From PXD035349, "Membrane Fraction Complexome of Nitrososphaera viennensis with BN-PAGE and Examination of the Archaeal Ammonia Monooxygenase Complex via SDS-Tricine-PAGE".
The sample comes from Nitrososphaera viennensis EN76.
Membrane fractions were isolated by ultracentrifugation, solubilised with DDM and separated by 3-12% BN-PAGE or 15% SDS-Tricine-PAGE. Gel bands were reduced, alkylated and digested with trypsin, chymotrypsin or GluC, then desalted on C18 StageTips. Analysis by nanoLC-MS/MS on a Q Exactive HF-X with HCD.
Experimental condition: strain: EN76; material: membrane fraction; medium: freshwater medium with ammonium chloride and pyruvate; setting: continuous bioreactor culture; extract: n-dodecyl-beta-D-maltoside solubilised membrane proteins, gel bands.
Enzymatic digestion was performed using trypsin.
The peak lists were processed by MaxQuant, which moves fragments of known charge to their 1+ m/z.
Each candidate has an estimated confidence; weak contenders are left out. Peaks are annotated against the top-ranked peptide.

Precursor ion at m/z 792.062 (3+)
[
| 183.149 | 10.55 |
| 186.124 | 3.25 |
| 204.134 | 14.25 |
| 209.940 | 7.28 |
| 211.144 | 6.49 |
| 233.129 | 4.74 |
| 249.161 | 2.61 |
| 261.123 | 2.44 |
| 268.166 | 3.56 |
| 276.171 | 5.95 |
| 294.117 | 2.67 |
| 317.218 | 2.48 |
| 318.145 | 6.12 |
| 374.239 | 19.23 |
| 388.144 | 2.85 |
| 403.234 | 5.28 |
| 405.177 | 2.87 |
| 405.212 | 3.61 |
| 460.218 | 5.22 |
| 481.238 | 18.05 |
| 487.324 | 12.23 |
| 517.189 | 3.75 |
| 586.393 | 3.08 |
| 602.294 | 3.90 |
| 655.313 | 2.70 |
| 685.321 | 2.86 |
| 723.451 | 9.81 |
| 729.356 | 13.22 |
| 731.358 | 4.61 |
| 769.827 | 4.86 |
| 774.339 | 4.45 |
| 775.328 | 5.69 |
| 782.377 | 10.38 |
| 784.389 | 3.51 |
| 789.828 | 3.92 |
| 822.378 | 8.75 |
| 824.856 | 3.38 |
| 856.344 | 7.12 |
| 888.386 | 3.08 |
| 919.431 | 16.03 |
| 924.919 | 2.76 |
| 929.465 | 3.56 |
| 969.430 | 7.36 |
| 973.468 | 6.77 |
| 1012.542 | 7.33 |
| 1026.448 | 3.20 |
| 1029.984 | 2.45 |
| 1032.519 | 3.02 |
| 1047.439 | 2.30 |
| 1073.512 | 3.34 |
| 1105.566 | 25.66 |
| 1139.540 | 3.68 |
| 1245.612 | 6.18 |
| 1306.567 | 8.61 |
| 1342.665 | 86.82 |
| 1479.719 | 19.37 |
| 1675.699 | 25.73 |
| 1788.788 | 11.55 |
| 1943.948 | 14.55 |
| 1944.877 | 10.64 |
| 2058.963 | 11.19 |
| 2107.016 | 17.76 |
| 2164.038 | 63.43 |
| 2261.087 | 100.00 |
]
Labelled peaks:
a(2)	183.149
y(2)-H2O	186.124
y(2)	204.134
b(2)	211.144
internal-PY-CO	233.129
internal-PY	261.123
b(3)	268.166
y(3)	317.218
internal-PGY	318.145
y(4)	374.239
internal-PGYS	405.177
y(5)	487.324
y(6)	586.393
y(7)	723.451
y(13)-H2O²⁺	731.358
b(7)	782.377
b(9)	1032.519
y(19)-H2O²⁺	1073.512
y(11)	1245.612
y(12)	1342.665
y(13)	1479.719
b(15)	1788.788
y(17)	1943.948
y(18)	2107.016
y(19)	2164.038
y(20)	2261.087
Proposed sequence: LPGYSTYLHPYDEDHVIGIGK
Probability: 99%
PTMs: none | Elemental formula: C110H160N26O33 | Calculated mass: 2373.1641 Da | Intensity explained: 63% | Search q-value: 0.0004 | Protein match: Beta propeller domain containing protein (NVIE_002220, A0A060HML7) | Precursor neutral mass: 2373.164 Da | Order taken from the database: S5-Y7, Y11-D14, G20-K21